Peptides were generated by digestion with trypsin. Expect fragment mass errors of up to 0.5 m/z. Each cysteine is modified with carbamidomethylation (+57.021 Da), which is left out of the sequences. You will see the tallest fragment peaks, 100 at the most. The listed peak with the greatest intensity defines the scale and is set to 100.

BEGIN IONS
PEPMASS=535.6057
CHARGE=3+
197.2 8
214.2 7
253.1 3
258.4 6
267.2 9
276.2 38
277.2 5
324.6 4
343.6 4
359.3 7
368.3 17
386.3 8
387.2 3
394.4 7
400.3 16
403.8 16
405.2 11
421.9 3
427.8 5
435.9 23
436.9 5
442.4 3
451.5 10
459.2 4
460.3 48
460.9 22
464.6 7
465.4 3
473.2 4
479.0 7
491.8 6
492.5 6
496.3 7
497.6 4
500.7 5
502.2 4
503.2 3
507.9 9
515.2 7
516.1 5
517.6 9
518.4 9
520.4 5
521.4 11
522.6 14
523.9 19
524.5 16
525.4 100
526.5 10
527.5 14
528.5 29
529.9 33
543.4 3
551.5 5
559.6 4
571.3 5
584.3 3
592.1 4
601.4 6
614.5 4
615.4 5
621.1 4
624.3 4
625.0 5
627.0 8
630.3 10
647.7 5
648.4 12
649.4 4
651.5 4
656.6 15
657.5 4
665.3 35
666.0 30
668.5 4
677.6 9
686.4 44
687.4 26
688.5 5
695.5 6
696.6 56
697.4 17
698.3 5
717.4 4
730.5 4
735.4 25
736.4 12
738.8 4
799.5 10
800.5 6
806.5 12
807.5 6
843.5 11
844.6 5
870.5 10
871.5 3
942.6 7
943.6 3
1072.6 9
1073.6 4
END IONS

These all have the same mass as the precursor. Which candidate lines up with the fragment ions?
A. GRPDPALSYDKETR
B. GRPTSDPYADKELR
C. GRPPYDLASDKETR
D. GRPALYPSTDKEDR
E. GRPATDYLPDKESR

Option: C; peptide: GRPPYDLASDKETR. How many b and y ions does each candidate match? 11 for A, 6 for B, 24 for C, 6 for D and 5 for E.

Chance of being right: 99%
Fragment assignments: {"b2-NH3": 197.2, "b2": 214.2, "y4(2+)": 267.2, "y2": 276.2, "y6(2+)": 368.3, "b7(2+)": 400.3, "y7(2+)": 403.8, "y3": 405.2, "b8(2+)": 435.9, "y8-H2O(2+)": 451.5, "y8(2+)": 460.3, "precursor-H2O(3+)": 529.9, "b5": 571.3, "y5-H2O": 630.3, "y5": 648.4, "y5 isotope": 649.4, "b12-H2O(2+)": 656.6, "b12(2+)": 665.3, "b6": 686.4, "y12(2+)": 696.6, "y6-H2O": 717.4, "y6": 735.4, "y6 isotope": 736.4, "b7": 799.5, "b7 isotope": 800.5, "y7": 806.5, "y7 isotope": 807.5, "b8": 870.5, "b8 isotope": 871.5, "b10": 1072.6, "b10 isotope": 1073.6}